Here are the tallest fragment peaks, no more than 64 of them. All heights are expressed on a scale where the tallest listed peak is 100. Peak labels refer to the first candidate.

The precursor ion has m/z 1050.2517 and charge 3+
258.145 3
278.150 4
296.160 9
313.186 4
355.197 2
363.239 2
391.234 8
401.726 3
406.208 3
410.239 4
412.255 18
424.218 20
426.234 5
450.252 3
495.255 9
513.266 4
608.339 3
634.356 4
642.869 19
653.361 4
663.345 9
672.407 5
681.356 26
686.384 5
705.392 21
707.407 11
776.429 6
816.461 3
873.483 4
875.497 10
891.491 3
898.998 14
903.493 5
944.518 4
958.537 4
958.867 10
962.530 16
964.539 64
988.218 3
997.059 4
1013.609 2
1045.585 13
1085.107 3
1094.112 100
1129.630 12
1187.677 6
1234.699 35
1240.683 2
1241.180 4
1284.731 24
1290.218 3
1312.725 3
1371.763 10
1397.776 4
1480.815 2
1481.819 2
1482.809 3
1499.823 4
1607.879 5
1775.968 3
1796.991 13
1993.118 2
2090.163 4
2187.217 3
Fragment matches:
412.26  y4
707.41  y7 +PPT
875.50  y9 +PA
1187.68  y12 +PSK
1284.73  y13 +P
642.87  y13^2
1371.76  y14 +S
686.38  y14^2
1499.82  y15 +Q
1796.99  y18 +PSL
899.00  y18^2
1993.12  y20 +PV
997.06  y20^2
2090.16  y21 +P
1045.59  y21^2
2187.22  y22 +P
1094.11  y22^2
1129.63  y23^2 +A
1234.70  y25^2 +PL
1397.78  y28^2 +PTQ
964.54  y29^3 +P
1481.82  y30^2 +A
988.22  y30^3
258.15  b3 +SVA
355.20  b4 +P
681.36  b7 +PTQ
891.49  b9 +PL
962.53  b10 +A
634.36  y13-NH3^2
1085.11  y22-H2O^2
1290.22  y26-NH3^2
663.35  b7-H2O
873.48  b9-H2O
944.52  b10-H2O
653.36  a7
278.15  internal PPT-H2O
296.16  internal PPT
313.19  internal PSK
391.23  internal PPPV
410.24  internal QPLA
424.22  internal PPTQ
426.23  internal PSLQ
513.27  internal PSLQS
608.34  internal PTQPLA
Candidate: SVAPPTQPLAPPPVPSLQSPPSKPAPPTPPAK, probability 99%
Mods: none; Chemical formula: C146H234N36O41; Mass error: +0.0 ppm; Intensity explained: 84%; Cleavages seen: 16 of 31; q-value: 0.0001; Protein's organism: Synechocystis sp.

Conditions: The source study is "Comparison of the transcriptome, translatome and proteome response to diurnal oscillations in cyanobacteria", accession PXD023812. The specimen is from Synechocystis sp. PCC 6803 substr. GT-I. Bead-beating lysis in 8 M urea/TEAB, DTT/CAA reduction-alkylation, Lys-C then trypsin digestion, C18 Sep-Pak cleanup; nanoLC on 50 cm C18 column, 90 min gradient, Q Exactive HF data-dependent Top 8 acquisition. Sample details: strain: PCC 6803 substrain GT-I; material: cells; medium: BG-11; setting: turbidostat photobioreactor, artificial day-night light regime, 7% CO2. The digestion used trypsin. Run on Q Exactive HF, fragmented with HCD.